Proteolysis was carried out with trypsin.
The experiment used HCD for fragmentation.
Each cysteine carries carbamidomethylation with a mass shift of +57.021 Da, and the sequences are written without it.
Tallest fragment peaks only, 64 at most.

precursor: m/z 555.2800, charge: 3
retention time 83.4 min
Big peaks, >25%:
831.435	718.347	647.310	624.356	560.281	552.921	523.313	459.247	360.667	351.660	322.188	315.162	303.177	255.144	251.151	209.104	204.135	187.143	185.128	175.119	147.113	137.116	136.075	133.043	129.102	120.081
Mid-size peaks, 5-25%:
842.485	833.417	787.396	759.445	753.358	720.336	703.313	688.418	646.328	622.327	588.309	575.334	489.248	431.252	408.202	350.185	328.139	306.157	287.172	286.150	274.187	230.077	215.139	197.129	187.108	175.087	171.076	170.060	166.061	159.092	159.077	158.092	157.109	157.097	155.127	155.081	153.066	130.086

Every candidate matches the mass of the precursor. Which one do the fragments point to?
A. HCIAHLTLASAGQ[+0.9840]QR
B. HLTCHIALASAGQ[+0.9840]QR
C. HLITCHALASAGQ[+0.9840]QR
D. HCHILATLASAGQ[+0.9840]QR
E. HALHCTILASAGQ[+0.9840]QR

E, sequence HALHCTILASAGQ[+0.9840]QR. Matched b and y ions stand at 9 for A, 10 for B, 10 for C, 9 for D and 14 for E.

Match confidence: 90%
Also possible: HALHCTILASAGQQ[+0.9840]R	5%
Fragment ions (best match):
175.119: y1
303.177: y2
489.248: y4
560.281: y5
647.310: y6
718.347: y7
831.435: y8
209.104: b2
322.188: b3
459.247: b4
720.336: b6
360.667: b6++
833.417: b7
588.309: b11++
157.109: y1-H2O
158.092: y1-NH3
286.150: y2-NH3
351.660: b6-H2O++
408.202: b7-H2O++
431.252: a4
133.043: Imm-C(cam)